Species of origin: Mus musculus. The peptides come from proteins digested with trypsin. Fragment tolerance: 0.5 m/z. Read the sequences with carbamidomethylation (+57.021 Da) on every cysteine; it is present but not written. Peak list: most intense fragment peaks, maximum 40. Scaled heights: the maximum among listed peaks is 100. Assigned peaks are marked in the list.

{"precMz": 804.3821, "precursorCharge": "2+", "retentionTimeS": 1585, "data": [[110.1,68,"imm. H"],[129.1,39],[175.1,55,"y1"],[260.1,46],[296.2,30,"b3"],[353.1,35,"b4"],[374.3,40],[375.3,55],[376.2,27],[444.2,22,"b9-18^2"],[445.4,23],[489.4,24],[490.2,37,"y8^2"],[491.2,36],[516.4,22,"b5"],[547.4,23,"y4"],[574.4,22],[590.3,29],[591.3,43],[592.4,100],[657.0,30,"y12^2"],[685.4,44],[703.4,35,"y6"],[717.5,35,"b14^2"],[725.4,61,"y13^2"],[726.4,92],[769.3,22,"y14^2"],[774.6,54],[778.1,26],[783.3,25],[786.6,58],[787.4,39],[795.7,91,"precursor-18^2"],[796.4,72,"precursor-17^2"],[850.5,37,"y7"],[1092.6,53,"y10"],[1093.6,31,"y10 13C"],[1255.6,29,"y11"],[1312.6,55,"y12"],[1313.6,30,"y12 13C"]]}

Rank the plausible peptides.
ASHGYGGKFGVEQDR (0.99)

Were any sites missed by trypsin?
Missed cleavages: 1; C-terminal to K8.

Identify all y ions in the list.
y1, y4, y6, y7, y8, y10, y11, y12, y13 and y14.

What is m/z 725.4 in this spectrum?
m/z 725.4 corresponds to y13^2, i.e. the last 13 residues (HGYGGKFGVEQDR), charge 2+.